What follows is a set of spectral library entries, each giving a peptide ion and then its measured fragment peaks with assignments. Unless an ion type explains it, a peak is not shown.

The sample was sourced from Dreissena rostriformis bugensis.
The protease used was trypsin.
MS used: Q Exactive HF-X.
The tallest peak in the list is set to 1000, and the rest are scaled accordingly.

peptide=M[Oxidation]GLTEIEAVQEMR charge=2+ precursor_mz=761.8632
  101.07,154 Imm-Q
  102.06,156 Imm-E
  175.12,664 y1
  177.07,128 a2
  205.06,594 b2
  254.15,242 b3-CH4SO
  290.15,198 a3
  306.16,214 y2
  318.15,737 b3
  401.19,184 b4-H2O
  484.24,104 b5-CH4SO
  563.26,277 y4
  662.33,263 y5
  733.36,502 y6
  844.40,125 y7-H2O
  862.41,893 y7
  975.49,726 y8
  1086.52,119 y9-H2O
  1104.53,607 y9
  1205.58,1000 y10
  1318.65,106 y11
ID confidence: 99%